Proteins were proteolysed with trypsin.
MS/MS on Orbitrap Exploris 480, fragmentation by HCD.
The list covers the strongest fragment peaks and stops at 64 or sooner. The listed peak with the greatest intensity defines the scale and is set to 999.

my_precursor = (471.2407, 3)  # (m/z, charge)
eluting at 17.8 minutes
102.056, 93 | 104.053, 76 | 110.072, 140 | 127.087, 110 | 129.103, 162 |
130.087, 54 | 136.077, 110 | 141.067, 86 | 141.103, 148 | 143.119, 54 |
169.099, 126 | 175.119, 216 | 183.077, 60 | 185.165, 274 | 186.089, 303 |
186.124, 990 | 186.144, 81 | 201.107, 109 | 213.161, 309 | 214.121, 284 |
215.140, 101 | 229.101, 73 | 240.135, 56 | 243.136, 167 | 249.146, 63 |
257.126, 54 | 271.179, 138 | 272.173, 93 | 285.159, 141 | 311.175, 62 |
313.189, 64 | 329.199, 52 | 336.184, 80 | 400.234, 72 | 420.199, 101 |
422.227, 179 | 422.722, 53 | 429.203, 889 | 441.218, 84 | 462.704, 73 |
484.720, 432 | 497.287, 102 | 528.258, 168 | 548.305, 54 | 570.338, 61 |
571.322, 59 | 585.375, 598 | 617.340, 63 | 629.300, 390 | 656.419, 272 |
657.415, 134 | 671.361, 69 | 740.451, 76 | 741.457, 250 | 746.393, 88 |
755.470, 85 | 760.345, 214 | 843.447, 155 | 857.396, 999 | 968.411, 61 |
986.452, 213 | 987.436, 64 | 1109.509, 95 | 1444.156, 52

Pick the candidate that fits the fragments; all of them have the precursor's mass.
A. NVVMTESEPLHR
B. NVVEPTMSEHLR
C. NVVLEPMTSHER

Select C (NVVLEPMTSHER). Count of matched b and y ions: 4 for A, 4 for B and 10 for C.

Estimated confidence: 0.99
Labelled peaks:
102.056 → E immonium
104.053 → M immonium
110.072 → H immonium
175.119 → y1+
185.165 → internal VL-CO
186.124 → a2+
201.107 → internal PM-CO
213.161 → internal VL
214.121 → b2+
215.140 → internal LE-CO
229.101 → internal PM
243.136 → internal LE
313.189 → b3+
420.199 → y7-H2O++
429.203 → y7++
441.218 → y3+
484.720 → y8-H2O++
528.258 → y4+
629.300 → y5+
760.345 → y6+
857.396 → y7+
986.452 → y8+